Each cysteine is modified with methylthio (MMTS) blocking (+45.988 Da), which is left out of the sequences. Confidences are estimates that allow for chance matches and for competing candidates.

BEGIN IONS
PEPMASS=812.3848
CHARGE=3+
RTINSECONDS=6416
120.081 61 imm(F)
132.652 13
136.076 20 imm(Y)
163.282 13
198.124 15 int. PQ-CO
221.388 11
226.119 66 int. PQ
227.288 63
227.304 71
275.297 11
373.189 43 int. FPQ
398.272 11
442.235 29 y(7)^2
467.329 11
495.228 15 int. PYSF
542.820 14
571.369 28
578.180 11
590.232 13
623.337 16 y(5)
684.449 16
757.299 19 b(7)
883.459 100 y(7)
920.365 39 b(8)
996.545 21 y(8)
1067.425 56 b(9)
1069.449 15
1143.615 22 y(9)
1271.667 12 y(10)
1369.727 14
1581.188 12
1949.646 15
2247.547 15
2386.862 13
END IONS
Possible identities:
1. ETGHSNMYFPQFIPYSFIEK: 90%
Explained intensity: 59%
Bonds covered: 8 of 19
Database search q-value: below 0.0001
Residues the ladder does not order: E1-M7, P14-Y15, S16-K20

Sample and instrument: Biological source: Arabidopsis thaliana. Sample conditions: strain: Col-0; material: seedlings, 7-day-old; extract: streptavidin pull-down of biotinylated proteins, on-bead trypsin digest. The enzyme used for digestion was trypsin. Note that the data were acquired on Orbitrap Exploris 480 with HCD fragmentation.